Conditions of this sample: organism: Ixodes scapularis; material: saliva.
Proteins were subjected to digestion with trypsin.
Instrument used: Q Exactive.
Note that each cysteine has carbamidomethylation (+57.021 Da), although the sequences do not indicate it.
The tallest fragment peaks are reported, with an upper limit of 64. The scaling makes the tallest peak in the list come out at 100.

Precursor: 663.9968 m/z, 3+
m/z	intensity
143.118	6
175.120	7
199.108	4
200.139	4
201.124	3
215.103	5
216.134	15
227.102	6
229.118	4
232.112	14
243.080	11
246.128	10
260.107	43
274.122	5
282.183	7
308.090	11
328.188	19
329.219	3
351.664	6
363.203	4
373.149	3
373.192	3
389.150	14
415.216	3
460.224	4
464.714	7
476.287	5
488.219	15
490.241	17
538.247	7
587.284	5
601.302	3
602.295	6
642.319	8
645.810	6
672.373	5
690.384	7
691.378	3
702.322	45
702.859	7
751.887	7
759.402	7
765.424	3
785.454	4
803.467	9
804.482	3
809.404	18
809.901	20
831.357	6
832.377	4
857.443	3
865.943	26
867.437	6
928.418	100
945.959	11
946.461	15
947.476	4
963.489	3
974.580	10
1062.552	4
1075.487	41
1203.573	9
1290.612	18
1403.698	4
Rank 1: VCLDVISKFPEPDWER
ID confidence: very strong, 99%
Other possibilities: none close
Theoretical neutral mass: 1988.9666 Da
Error: +1.0 ppm
Explained intensity: 80%
Cleavages seen: 13 of 15
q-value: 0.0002
Organism: Ixodes scapularis
Order not fixed by the main ion series: P12-D13, W14-E15
Peak annotations: y1 at 175.120 | internal PE-CO at 199.108 | internal IS at 201.124 | internal DV at 215.103 | internal SK at 216.134 | internal PE at 227.102 | internal LD at 229.118 | a2 at 232.112 | internal CL-CO at 246.128 | b2 at 260.107 | internal CL at 274.122 | internal LDV at 328.188 | internal ISK at 329.219 | y5²⁺ at 351.664 | internal SKF at 363.203 | b3 at 373.192 | internal CLD at 389.150 | internal DVIS at 415.216 | a4 at 460.224 | y7²⁺ at 464.714 | internal ISKF at 476.287 | b4 at 488.219 | y3 at 490.241 | y8²⁺ at 538.247 | b5 at 587.284 | y9²⁺ at 602.295 | y10²⁺ at 645.810 | y5 at 702.322 | y12²⁺ at 751.887 | y13²⁺ at 809.404 | y13²⁺+i at 809.901 | y6 at 831.357 | y14²⁺ at 865.943 | y7 at 928.418 | y15²⁺ at 945.959 | y15²⁺+i at 946.461 | y8 at 1075.487 | y9 at 1203.573 | y10 at 1290.612 | y11 at 1403.698